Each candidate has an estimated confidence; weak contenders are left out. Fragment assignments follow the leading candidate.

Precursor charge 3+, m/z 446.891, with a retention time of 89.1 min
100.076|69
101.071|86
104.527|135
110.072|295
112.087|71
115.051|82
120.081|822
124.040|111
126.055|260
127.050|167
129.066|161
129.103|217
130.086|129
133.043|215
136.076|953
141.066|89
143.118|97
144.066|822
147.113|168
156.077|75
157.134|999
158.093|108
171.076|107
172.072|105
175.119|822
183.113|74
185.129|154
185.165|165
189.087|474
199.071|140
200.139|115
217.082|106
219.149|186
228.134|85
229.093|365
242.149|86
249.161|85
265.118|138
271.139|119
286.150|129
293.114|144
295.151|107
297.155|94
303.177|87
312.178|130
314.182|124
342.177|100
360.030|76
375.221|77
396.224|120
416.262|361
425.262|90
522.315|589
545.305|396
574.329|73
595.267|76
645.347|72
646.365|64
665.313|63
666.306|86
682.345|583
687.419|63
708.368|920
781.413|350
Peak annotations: 175.119 y1, 522.315 y4, 682.345 y5, 189.087 a2, 229.093 internal GGN, 781.413 y6, 110.072 imm H, 133.043 imm C(cam), 199.071 b2-H2O, 312.178 y2, 158.093 y1-NH3, 295.151 y2-NH3, 217.082 b2, 342.177 internal GGNI, 425.262 y3, 112.087 imm R-NH3, 665.313 y5-NH3
Top candidate: DTGGNIVC[Carbamidomethyl]PLHR
Assignment confidence: 99%
Backbone bonds with an ion: 7 of 11 | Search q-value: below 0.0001 | Source protein: Putrescine 2-hydroxylase (put2H, A0A0H3LKV3) | Organism: Bordetella bronchiseptica | Residues the ladder does not order: D1-T2, G3-I6

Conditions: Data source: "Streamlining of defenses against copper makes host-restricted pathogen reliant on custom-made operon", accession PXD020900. Taxonomy: Bordetella bronchiseptica. Protease for the digest: trypsin. Tandem mass spectra were obtained on Q Exactive.